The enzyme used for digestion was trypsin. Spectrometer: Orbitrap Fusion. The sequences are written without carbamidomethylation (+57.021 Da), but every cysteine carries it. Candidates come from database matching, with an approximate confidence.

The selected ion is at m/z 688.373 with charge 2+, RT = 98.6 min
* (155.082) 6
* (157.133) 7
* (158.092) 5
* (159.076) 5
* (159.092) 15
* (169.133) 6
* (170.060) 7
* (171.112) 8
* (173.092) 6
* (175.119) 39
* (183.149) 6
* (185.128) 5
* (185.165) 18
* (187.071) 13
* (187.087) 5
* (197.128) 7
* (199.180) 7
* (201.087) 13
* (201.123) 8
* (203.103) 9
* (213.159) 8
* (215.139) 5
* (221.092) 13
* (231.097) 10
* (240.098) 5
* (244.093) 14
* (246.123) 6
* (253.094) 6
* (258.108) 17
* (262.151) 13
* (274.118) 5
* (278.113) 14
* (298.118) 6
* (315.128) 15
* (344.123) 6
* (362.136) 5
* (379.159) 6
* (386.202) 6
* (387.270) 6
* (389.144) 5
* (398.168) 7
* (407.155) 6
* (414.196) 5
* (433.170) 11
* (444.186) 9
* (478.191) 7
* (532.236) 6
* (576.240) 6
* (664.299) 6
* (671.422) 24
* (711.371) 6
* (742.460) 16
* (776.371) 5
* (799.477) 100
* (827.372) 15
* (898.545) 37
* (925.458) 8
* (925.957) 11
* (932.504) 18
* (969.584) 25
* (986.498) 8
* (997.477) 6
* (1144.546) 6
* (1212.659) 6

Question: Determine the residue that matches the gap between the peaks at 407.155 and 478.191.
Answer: Delta = 71.036; match: alanine (A) (residue mass 71.037).

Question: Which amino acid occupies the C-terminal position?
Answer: R = arginine.

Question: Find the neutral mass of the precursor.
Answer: It comes to 1374.731 Da, via (m/z − 1.00728) × 2.

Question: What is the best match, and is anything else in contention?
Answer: YGGEAVGAGNILVR
Match confidence: 99%

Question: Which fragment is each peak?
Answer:
158.092  y1-NH3
159.076  int. GE-CO
171.112  int. AV
173.092  int. EA-CO
175.119  y1
185.165  int. LV-CO
187.071  int. GE
201.087  int. EA
213.159  int. LV
221.092  b2
240.098  int. GEA-H2O
244.093  int. GGE
258.108  int. GEA
278.113  b3
315.128  int. GGEA
379.159  a4
387.270  y3
389.144  b4-H2O
407.155  b4
478.191  b5
671.422  y6
742.460  y7
799.477  y8
898.545  y9
969.584  y10
1212.659  y13

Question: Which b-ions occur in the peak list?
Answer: b2, b3, b4 and b5.